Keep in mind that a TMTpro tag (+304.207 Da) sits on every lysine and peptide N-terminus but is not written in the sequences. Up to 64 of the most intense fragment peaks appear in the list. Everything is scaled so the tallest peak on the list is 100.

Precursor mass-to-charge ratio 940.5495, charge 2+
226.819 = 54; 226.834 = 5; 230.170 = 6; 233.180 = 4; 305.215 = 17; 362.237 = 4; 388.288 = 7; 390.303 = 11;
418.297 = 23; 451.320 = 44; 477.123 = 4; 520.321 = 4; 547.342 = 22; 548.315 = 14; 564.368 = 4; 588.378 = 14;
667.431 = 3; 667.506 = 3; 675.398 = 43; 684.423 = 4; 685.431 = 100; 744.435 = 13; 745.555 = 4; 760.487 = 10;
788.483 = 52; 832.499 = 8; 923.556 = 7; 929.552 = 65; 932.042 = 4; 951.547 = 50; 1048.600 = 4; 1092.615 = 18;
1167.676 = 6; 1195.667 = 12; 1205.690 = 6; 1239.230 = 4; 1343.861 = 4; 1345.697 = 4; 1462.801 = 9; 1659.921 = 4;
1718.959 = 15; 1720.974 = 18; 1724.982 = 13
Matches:
  IEQLYPFPHK (0.99)
Molecular formula: C78[13C]14H140N16[15N]4O21 | Calculated monoisotopic mass: 1879.0853 Da | Mass error: -0.5 ppm | Matched intensity: 73% | Precursor neutral mass: 1879.084 Da | Residues the ladder does not order: none
Peaks accounted for:
226.819 = 54 unknown; 226.834 = 5 unknown; 230.170 = 6 unknown; 233.180 = 4 unknown; 305.215 = 17 intact tag; 362.237 = 4 unknown; 388.288 = 7 unknown; 390.303 = 11 a(1)+;
418.297 = 23 b(1)+; 451.320 = 44 y(1)+; 477.123 = 4 unknown; 520.321 = 4 unknown; 547.342 = 22 b(2)+; 548.315 = 14 unknown; 564.368 = 4 unknown; 588.378 = 14 y(2)+;
667.431 = 3 unknown; 667.506 = 3 unknown; 675.398 = 43 b(3)+; 684.423 = 4 unknown; 685.431 = 100 y(3)+; 744.435 = 13 unknown; 745.555 = 4 unknown; 760.487 = 10 a(4)+;
788.483 = 52 b(4)+; 832.499 = 8 y(4)+; 923.556 = 7 a(5)+; 929.552 = 65 y(5)+; 932.042 = 4 precursor-NH3++; 951.547 = 50 b(5)+; 1048.600 = 4 b(6)+; 1092.615 = 18 y(6)+;
1167.676 = 6 a(7)+; 1195.667 = 12 b(7)+; 1205.690 = 6 y(7)+; 1239.230 = 4 unknown; 1343.861 = 4 unknown; 1345.697 = 4 unknown; 1462.801 = 9 y(9)+; 1659.921 = 4 unknown;
1718.959 = 15 unknown; 1720.974 = 18 unknown; 1724.982 = 13 unknown

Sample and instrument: Digested with trypsin. Data were collected on Orbitrap Fusion Lumos.